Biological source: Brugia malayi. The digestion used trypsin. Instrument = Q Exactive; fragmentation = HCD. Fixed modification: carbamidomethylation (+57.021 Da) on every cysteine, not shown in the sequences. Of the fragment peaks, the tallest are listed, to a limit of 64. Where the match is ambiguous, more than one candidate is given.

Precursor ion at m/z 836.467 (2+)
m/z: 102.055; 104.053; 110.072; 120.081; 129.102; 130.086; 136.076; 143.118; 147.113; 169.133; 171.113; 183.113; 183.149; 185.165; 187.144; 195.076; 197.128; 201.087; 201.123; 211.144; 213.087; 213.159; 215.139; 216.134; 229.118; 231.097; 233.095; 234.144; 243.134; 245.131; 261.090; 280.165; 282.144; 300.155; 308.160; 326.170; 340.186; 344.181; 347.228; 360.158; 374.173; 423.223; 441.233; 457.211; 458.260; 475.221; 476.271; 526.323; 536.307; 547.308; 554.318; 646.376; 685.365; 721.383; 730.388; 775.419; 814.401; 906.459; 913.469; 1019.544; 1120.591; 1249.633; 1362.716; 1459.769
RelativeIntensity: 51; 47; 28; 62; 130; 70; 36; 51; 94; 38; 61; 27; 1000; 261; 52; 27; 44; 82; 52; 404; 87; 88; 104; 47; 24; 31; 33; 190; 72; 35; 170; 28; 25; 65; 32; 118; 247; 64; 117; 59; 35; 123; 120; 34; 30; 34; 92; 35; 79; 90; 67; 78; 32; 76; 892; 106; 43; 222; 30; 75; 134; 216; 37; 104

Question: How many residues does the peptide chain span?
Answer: It has 15 residues.

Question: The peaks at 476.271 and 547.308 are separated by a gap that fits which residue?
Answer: The gap amounts to 71.037; the matching residue is alanine (A) at residue mass 71.037.

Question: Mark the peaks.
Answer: 147.113 [y1], 234.144 [y2], 347.228 [y3], 476.271 [y4], 547.308 [y5], 646.376 [y6], 775.419 [y7], 906.459 [y8], 1019.544 [y9], 1120.591 [y10], 1249.633 [y11], 1362.716 [y12], 1459.769 [y13], 730.388 [y13²⁺], 213.159 [b2], 129.102 [y1-H2O], 130.086 [y1-NH3], 216.134 [y2-H2O], 458.260 [y4-H2O], 721.383 [y13-H2O²⁺], 185.165 [a2], 143.118 [internal VA-CO], 169.133 [internal VP-CO], 171.113 [internal VA], 183.113 [internal LS-H2O], 183.149 [internal PI-CO], 187.144 [internal TL-CO], 197.128 [internal VP], 201.087 [internal AE], 201.123 [internal LS], 211.144 [internal PI], 213.087 [internal ET-H2O], 215.139 [internal TL], 229.118 [internal EV], 231.097 [internal ET], 233.095 [internal ME-CO], 243.134 [internal IE], 245.131 [internal LM], 261.090 [internal ME], 282.144 [internal EVA-H2O], 300.155 [internal EVA], 326.170 [internal IET-H2O], 340.186 [internal PIE], 344.181 [internal IET], 360.158 [internal MEV], 374.173 [internal LME], 441.233 [internal PIET], 475.221 [internal ETLM], 554.318 [internal PIETL], 102.055 [imm E], 104.053 [imm M]

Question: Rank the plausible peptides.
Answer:
1. LVPIETLMEVAELSK (very high, 99%)

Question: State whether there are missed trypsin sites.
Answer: Missed sites: 0.

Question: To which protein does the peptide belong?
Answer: Zinc finger, C2H2 type family protein (Bma-sphk-1, A0A4E9FSF3), residues 456 to 470.

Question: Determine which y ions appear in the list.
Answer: y1, y2, y3, y4, y5, y6, y7, y8, y9, y10, y11, y12 and y13.

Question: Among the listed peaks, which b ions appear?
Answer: b2.